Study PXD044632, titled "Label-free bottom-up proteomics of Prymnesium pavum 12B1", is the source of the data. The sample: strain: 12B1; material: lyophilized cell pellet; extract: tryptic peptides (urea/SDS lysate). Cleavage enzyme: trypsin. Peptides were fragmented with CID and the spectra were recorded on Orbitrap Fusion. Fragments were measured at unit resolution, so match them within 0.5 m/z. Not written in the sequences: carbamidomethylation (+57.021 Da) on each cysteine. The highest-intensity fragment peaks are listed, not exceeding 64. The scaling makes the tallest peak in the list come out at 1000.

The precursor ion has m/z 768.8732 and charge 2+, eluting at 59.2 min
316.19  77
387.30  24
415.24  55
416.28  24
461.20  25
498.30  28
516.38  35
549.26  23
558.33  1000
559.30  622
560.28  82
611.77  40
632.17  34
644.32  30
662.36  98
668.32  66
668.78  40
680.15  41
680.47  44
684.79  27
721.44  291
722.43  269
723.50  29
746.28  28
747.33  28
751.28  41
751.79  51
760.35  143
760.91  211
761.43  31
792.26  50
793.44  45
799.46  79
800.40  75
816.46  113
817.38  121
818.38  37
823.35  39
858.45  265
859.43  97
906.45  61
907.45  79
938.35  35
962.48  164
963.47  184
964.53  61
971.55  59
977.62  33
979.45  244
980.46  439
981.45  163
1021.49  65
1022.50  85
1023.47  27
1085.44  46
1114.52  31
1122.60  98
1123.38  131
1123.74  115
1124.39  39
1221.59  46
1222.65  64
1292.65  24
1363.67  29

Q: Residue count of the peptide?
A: 14 residues.

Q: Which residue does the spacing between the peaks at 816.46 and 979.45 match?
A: The gap equals 162.99 and corresponds to tyrosine (Y), which has a residue mass of 163.06.

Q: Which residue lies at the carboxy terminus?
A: Arginine [R].

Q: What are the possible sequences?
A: AMIVTDNAYPNTAR, 99%

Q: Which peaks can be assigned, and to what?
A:
316.19 → b3
387.30 → a4
415.24 → b4
461.20 → y4
498.30 → b5-H2O
516.38 → b5
558.33 → y5
721.44 → y6
799.46 → b8-NH3
816.46 → b8
906.45 → y8
962.48 → b9-NH3
979.45 → b9
1021.49 → y9
1122.60 → y10
1221.59 → y11

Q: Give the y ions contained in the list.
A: y4, y5, y6, y8, y9, y10 and y11.